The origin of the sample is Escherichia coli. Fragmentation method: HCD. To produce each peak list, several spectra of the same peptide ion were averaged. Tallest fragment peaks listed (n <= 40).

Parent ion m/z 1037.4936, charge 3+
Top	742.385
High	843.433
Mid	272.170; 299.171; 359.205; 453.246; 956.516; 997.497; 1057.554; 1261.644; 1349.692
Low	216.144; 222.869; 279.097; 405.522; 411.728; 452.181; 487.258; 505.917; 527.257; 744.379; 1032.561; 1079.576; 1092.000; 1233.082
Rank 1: NALTAVQNN[+0.9840]AVDSGQDYSGFTLTPSAQSPR
Confidence in the match: 45%
Alternative assignments: NALTAVQN[+0.9840]NAVDSGQDYSGFTLTPSAQSPR (45%)
Same sequence; the site is what is uncertain.
Protein: Glutarate 2-hydroxylase (glaH, P76621)
Location: 2-31
Assignments under the best match: y2 272.170, int(DY) 279.097, b3 299.171, y3 359.205, b5-18 453.246, y4 487.258, y7 742.385, y8 843.433, y9 956.516, y10 1057.554, b11-18 1079.576, y12 1261.644